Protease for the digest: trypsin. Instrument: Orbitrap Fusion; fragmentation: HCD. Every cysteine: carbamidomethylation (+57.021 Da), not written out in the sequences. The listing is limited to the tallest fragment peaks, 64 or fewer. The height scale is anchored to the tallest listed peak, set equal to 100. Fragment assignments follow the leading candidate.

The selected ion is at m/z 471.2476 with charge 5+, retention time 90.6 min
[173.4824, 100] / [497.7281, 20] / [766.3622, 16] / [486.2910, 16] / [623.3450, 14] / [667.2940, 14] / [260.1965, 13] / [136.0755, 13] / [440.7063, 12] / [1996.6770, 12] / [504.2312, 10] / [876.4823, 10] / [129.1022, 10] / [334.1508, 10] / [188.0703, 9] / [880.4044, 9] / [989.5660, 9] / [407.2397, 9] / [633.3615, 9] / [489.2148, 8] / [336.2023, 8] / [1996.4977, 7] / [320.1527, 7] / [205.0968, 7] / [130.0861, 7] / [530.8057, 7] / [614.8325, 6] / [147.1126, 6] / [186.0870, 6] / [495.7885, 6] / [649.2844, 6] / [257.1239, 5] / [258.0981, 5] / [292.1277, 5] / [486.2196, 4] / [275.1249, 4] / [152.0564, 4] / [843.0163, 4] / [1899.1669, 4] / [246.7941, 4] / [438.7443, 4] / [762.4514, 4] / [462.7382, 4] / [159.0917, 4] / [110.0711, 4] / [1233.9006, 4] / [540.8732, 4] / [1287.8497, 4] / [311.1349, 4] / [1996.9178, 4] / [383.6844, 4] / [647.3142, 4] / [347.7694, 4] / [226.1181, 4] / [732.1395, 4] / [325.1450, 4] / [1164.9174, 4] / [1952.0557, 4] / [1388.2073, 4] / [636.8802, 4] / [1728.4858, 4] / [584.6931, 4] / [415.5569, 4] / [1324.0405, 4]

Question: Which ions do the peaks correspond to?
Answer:
b8++ 497.7281
b6 766.3622
y4 486.2910
y11++ 623.3450
b5 667.2940
y2 260.1965
immonium Y 136.0755
b7++ 440.7063
b4 504.2312
y7 876.4823
y1-H2O 129.1022
b5++ 334.1508
b7 880.4044
y8 989.5660
y5 633.3615
b8-NH3++ 489.2148
y1-NH3 130.0861
y9++ 530.8057
y11-NH3++ 614.8325
y1 147.1126
int(NA) 186.0870
b5-H2O 649.2844
int(NAA) 257.1239
b4-H2O 486.2196
b2 275.1249
y7++ 438.7443
immonium H 110.0711
b6++ 383.6844
b5-H2O++ 325.1450

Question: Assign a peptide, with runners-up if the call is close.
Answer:
#1 HHQTYVNNLNAALDKFPELK	0.99

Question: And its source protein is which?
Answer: Superoxide dismutase [Mn], mitochondrial (SODA, Q42684), residues 31 to 50.